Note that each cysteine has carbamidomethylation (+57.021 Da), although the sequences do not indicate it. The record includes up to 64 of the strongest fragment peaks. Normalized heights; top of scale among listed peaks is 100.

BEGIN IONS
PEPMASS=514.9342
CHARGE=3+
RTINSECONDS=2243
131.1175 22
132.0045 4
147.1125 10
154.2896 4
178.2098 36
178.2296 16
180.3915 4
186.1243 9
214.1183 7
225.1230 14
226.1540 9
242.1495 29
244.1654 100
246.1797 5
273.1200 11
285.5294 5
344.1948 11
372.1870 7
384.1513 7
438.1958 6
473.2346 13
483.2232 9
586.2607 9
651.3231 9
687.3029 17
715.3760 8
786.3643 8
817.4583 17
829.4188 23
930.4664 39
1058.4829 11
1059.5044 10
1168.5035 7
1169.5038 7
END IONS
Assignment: LQASNVTNK(+114.04)NDPK - 99%
Mods: a diglycine remnant of ubiquitin on K9
Formula: C63H107N21O24
Mass error: +0.6 ppm
Bonds covered: 7 of 12
Species: Homo sapiens
Order taken from the database: L1-Q2, A3-V6, N10-D11
Matched peaks: 147.11 is y1, 186.12 is internal NV-28, 214.12 is internal NV, 225.12 is b2-17, 226.15 is y2-18, 242.15 is b2, 244.17 is y2, 273.12 is internal ASN, 372.19 is internal ASNV, 473.23 is y4, 586.26 is internal NK(+114.04)ND, 651.32 is y11^2, 715.38 is y5, 829.42 is y6, 930.47 is y7

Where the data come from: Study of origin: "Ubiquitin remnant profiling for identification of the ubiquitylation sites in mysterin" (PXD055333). Sample from Homo sapiens. Sample details: strain: HEK293T; material: cells; extract: K-ε-GG ubiquitin remnant peptide enrichment. The proteins had been digested by trypsin. Instrument = Orbitrap Fusion Lumos; fragmentation = HCD.